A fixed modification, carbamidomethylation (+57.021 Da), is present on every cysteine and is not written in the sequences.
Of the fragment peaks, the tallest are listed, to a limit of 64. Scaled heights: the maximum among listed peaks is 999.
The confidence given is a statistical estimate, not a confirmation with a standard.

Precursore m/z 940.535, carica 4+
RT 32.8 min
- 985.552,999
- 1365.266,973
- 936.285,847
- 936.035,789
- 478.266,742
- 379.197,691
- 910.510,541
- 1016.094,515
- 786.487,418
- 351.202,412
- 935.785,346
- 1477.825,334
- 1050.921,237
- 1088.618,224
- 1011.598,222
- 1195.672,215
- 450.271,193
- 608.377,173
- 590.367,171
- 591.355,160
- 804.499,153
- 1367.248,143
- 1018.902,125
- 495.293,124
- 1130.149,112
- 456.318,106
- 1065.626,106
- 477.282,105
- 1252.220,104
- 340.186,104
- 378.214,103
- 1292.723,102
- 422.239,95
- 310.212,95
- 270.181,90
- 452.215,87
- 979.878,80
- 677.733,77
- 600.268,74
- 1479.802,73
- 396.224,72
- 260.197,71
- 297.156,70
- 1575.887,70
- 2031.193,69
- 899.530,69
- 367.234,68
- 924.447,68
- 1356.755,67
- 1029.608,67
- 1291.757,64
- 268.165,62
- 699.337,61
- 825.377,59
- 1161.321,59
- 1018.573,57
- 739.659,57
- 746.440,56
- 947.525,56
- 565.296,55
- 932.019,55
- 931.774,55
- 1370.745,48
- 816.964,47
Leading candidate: QPAVVLPVPQPEIMEVPKAKDTVYTKGRVMPVLK picked at isotope +1
Confidence: 0.90
Alternative assignments: nothing close
Mods: none
Elemental formula: C172H289N43O46S2
Intensity explained: 88%
Cleavages seen: 16 of 33
Protein: Beta-casein (CSN2, P05814)
Species: Homo sapiens
Order not shown by the fragments: Q1-A3, P9-Q10, P11-E12, P17-D21, T22-V23, Y24-M30, P31-V32, L33-K34
What each peak is:
- 985.552,999 (y26+++)
- 1365.266,973 (y24++)
- 936.285,847 (precursor-NH3++++ 13C)
- 936.035,789 (precursor-NH3++++)
- 478.266,742 (b5-NH3)
- 379.197,691 (b4-NH3)
- 910.510,541 (y24+++)
- 1016.094,515 (y18++)
- 786.487,418 (b8-H2O)
- 351.202,412 (unassigned)
- 935.785,346 (precursor-H2O++++)
- 1477.825,334 (y26++)
- 1050.921,237 (y28+++)
- 1088.618,224 (y29+++)
- 1011.598,222 (b10-H2O)
- 1195.672,215 (y21++)
- 450.271,193 (unassigned)
- 608.377,173 (b6)
- 590.367,171 (b6-H2O)
- 591.355,160 (b6-NH3)
- 804.499,153 (b8)
- 1367.248,143 (unassigned)
- 1018.902,125 (y27+++ 13C)
- 495.293,124 (b5)
- 1130.149,112 (y20++)
- 456.318,106 (y4)
- 1065.626,106 (y19++)
- 477.282,105 (b5-H2O)
- 1252.220,104 (y22++)
- 340.186,104 (int. PEI)
- 378.214,103 (b4-H2O)
- 1292.723,102 (unassigned)
- 422.239,95 (int. PVPQ)
- 310.212,95 (int. VLP)
- 270.181,90 (int. AVV)
- 452.215,87 (int. PQPE)
- 979.878,80 (unassigned)
- 677.733,77 (y18+++)
- 600.268,74 (int. PEIME)
- 1479.802,73 (unassigned)
- 396.224,72 (b4)
- 260.197,71 (y2)
- 297.156,70 (b3)
- 1575.887,70 (y28++)
- 2031.193,69 (y18)
- 899.530,69 (unassigned)
- 367.234,68 (int. PAVV)
- 924.447,68 (unassigned)
- 1356.755,67 (y24-NH3++)
- 1029.608,67 (b10)
- 1291.757,64 (y11)
- 268.165,62 (int. PAV)
- 699.337,61 (int. PEIMEV)
- 825.377,59 (unassigned)
- 1161.321,59 (unassigned)
- 1018.573,57 (y27+++)
- 739.659,57 (unassigned)
- 746.440,56 (y13++)
- 947.525,56 (unassigned)
- 565.296,55 (int. PQPEI)
- 932.019,55 (unassigned)
- 931.774,55 (unassigned)
- 1370.745,48 (unassigned)
- 816.964,47 (unassigned)

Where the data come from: Material from Homo sapiens was analysed. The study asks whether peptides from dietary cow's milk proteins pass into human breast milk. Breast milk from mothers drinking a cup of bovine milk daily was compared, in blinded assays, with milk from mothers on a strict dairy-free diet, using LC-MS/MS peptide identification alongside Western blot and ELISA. Fragmentation method: HCD.